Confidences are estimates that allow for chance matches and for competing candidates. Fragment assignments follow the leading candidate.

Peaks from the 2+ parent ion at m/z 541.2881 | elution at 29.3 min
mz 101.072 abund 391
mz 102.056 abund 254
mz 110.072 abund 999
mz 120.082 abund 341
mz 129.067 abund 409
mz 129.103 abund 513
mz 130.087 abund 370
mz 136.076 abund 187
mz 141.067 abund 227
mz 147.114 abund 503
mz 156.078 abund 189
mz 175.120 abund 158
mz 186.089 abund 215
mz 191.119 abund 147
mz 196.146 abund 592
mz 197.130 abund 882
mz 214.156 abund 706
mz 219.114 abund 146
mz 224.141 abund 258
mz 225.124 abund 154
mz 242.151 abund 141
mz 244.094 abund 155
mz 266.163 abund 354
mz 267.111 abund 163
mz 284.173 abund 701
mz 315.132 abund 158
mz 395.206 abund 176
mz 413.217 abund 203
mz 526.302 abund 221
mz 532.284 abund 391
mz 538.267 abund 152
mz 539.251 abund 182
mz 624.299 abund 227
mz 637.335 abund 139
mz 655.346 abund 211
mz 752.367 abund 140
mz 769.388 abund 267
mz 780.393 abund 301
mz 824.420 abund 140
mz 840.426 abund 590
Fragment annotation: immonium H 110.07; a2 214.16; y2 284.17; y7 840.43; y1-H2O 129.10; y1 147.11; a1 101.07; precursor-H2O(2+) 532.28; y1-NH3 130.09; y2-H2O 266.16; b7-H2O 780.39; y6 769.39; b2-H2O 224.14; immonium E 102.06; y4 526.30; int AN 186.09; y5 655.35; y3 413.22; b5-NH3 539.25; y3-H2O 395.21; int EH 267.11; int ANE 315.13; int NE 244.09; b2-NH3 225.12; b5-H2O 538.27; b2 242.15; y6-NH3 752.37; y5-H2O 637.34
Proposed sequence: QLANELEHK
Estimated probability: 99%
Modified residues: none; Chemical formula: C46H76N14O16; Precursor mass error: +4.9 ppm; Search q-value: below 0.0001; Source protein: Uncharacterized protein (CAALFM_C106840CA, A0A1D8PDY0); Observed mass: 1080.562 Da; Order not fixed by the main ion series: Q1-L2

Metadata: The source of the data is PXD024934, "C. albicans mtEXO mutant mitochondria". Material from Candida albicans was analysed. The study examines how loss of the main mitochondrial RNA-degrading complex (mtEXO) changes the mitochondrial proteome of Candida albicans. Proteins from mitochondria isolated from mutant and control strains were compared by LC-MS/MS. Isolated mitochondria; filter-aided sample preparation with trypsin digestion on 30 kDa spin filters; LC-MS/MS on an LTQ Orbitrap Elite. Recorded for this sample: material: isolated mitochondria; extract: FASP trypsin digest. Proteolysis was carried out with trypsin. Acquisition: HCD on LTQ Orbitrap Elite.